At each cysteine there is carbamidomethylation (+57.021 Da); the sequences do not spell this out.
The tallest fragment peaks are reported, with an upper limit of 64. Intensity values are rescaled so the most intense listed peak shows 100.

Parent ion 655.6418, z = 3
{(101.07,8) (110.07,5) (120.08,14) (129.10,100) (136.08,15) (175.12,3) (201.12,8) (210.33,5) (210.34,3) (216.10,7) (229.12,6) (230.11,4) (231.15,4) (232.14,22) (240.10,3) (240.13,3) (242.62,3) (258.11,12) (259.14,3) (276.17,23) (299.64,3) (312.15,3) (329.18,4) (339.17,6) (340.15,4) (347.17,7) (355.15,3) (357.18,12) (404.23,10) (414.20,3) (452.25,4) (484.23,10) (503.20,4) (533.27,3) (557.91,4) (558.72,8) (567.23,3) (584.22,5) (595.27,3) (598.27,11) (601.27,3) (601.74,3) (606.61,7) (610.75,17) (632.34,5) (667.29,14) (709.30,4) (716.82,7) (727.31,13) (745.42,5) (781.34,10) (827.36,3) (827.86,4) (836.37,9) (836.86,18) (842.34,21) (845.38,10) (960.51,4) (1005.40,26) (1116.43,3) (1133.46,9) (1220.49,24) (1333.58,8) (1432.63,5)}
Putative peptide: FKQEVLSQYDENHDGR
Match probability: 99%
Calculated mass: 1963.9024 Da; Intensity explained: 74%; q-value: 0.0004; Protein: Calbindin-32-like isoform X1 (LOC116306424, A0A6P8J2P9); Observed mass: 1963.904 Da; Specificity: one end was not made by the enzyme; Residues whose order the peaks leave open: none
Ions assigned: {"175.12": "y1", "232.14": "y2", "347.17": "y3", "484.23": "y4", "242.62": "y4(2+)", "598.27": "y5", "299.64": "y5(2+)", "727.31": "y6", "842.34": "y7", "1005.40": "y8", "503.20": "y8(2+)", "1133.46": "y9", "567.23": "y9(2+)", "1220.49": "y10", "610.75": "y10(2+)", "1333.58": "y11", "667.29": "y11(2+)", "1432.63": "y12", "716.82": "y12(2+)", "781.34": "y13(2+)", "845.38": "y14(2+)", "606.61": "y15(3+)", "276.17": "b2", "404.23": "b3", "533.27": "b4", "632.34": "b5", "745.42": "b6", "960.51": "b8", "709.30": "y6-18", "355.15": "y6-18(2+)", "1116.43": "y9-17", "558.72": "y9-17(2+)", "601.74": "y10-18(2+)", "836.37": "y14-18(2+)", "836.86": "y14-17(2+)", "259.14": "b2-17", "201.12": "int LS", "216.10": "int SQ", "229.12": "int EV", "230.11": "int QE-28", "240.10": "int QE-18", "258.11": "int QE", "329.18": "int LSQ", "339.17": "int QEV-18", "357.18": "int QEV", "101.07": "immonium Q", "110.07": "immonium H", "120.08": "immonium F", "136.08": "immonium Y"}

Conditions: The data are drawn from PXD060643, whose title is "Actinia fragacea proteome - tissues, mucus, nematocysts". Species sampled: Actinia fragacea. Digestion: trypsin. The experiment used Q Exactive HF as its mass spectrometer.